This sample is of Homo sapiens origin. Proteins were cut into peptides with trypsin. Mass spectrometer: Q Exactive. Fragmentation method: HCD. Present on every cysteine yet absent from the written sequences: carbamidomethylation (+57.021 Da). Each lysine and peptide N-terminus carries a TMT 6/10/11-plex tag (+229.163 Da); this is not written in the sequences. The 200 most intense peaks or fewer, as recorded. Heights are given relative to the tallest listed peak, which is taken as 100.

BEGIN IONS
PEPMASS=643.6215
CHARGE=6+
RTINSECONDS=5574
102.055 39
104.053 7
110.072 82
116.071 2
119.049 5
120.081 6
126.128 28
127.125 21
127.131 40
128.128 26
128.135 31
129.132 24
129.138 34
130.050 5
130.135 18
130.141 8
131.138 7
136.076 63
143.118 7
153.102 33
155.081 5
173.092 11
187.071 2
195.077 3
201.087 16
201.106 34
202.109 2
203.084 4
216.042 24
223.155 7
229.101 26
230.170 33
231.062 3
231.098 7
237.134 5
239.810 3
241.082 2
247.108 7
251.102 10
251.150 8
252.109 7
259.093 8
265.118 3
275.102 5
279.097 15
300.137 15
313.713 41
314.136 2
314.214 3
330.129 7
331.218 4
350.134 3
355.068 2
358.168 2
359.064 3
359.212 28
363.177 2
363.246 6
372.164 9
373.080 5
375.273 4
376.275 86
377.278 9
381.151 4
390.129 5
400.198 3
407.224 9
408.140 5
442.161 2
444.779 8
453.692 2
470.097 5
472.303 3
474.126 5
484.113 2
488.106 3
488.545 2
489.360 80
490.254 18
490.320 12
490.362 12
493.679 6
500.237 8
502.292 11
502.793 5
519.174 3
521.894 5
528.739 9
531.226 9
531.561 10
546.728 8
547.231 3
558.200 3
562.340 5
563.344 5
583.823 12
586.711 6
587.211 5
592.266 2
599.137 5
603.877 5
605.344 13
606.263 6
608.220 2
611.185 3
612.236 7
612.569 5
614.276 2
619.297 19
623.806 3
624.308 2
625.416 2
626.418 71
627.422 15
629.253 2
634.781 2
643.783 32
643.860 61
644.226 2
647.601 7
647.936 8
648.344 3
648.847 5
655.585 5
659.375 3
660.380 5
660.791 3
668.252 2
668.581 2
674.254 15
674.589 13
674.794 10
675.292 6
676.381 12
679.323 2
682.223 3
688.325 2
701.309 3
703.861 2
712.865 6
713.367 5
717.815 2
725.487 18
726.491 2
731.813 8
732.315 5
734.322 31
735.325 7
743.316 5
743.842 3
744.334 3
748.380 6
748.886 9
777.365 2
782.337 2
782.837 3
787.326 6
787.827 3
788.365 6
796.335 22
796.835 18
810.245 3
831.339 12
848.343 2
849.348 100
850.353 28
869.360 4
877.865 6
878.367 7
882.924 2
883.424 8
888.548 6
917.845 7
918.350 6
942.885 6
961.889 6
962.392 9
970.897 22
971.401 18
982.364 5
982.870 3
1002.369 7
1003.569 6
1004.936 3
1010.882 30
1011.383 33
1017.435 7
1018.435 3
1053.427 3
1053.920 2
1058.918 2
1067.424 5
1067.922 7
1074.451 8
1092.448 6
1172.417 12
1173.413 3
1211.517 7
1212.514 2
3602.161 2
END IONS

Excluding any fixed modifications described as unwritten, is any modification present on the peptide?
Yes. Mods: phosphorylation on Y13.

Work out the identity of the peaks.
- 376.275: y1
- 489.360: y2
- 626.418: y3
- 313.713: y3^2+
- 725.487: y4
- 363.246: y4^2+
- 888.548: y5
- 444.779: y5^2+
- 1003.569: y6
- 502.292: y6^2+
- 583.823: y7^2+
- 648.344: y8^2+
- 712.865: y9^2+
- 748.380: y10^2+
- 359.212: b1
- 490.254: b2
- 619.297: b3
- 734.322: b4
- 849.348: b5
- 1017.435: b7
- 1074.451: b8
- 1211.517: b9
- 606.263: b9^2+
- 674.794: b10^2+
- 731.813: b11^2+
- 796.335: b12^2+
- 531.226: b12^3+
- 917.845: b13^2+
- 612.236: b13^3+
- 982.364: b14^2+
- 1010.882: b15^2+
- 674.254: b15^3+
- 1067.424: b16^2+
- 703.861: y9-H2O^2+
- 831.339: b5-H2O
- 787.326: b12-H2O^2+
- 1002.369: b15-NH3^2+
- 1058.918: b16-NH3^2+
- 331.218: a1
- 173.092: int. AE-CO
- 187.071: int. EG
- 201.087: int. AE
- 201.106: int. PM-CO
- 203.084: int. MA
- 223.155: int. HL-CO
- 229.101: int. PM
- 231.062: int. DD
- 231.098: int. EE-CO
- 237.134: int. VH
- 241.082: int. EE-H2O
- 251.102: int. YD-CO
- 251.150: int. HL
- 252.109: int. HN
- 259.093: int. EE
- 279.097: int. YD
- 300.137: int. PMA
- 330.129: int. AEE
- 355.068: int. EY[Phospho]-H2O
- 363.177: int. PAGH
- 373.080: int. EY[Phospho]
- 381.151: int. HNE
- 390.129: int. EYD-H2O
- 400.198: int. YVH
- 408.140: int. EYD
- 442.161: int. YDY
- 500.237: int. PAGHH
- 614.276: int. PAGHHN
- 102.055: imm(E)
- 104.053: imm(M)
- 110.072: imm(H)
- 136.076: imm(Y)
- 216.042: imm(Y(ph))
- 230.170: cleaved tag
- 126.128: tag reporter
- 127.125: tag reporter
- 127.131: tag reporter
- 128.128: tag reporter
- 128.135: tag reporter
- 129.132: tag reporter
- 129.138: tag reporter
- 130.135: tag reporter
- 130.141: tag reporter
- 131.138: tag reporter
- 202.109: int. PM-CO iso1
- 314.214: y3^2+ iso1
- 377.278: y1 iso1
- 490.362: y2 iso1
- 502.793: y6^2+ iso1
- 531.561: b12^3+ iso1
- 612.569: b13^3+ iso1
- 627.422: y3 iso1
- 674.589: b15^3+ iso1
- 675.292: b10^2+ iso1
- 713.367: y9^2+ iso1
- 726.491: y4 iso1
- 732.315: b11^2+ iso1
- 735.325: b4 iso1
- 748.886: y10^2+ iso1
- 787.827: b12-H2O^2+ iso1
- 796.835: b12^2+ iso1
- 850.353: b5 iso1
- 918.350: b13^2+ iso1
- 982.870: b14^2+ iso1
- 1011.383: b15^2+ iso1
- 1018.435: b7 iso1
- 1067.922: b16^2+ iso1
- 1212.514: b9 iso1

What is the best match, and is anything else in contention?
EMEDDPAGHHNEY[Phospho]EGIPMAEEYDYVHLK
Assignment confidence: 98%

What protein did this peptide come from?
Embryonal Fyn-associated substrate (EFS, O43281), residues 360 to 387.

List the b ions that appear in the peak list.
b1, b2, b3, b4, b5, b7, b8, b9, b10, b11, b12, b13, b14, b15 and b16.

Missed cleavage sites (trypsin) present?
No site was missed.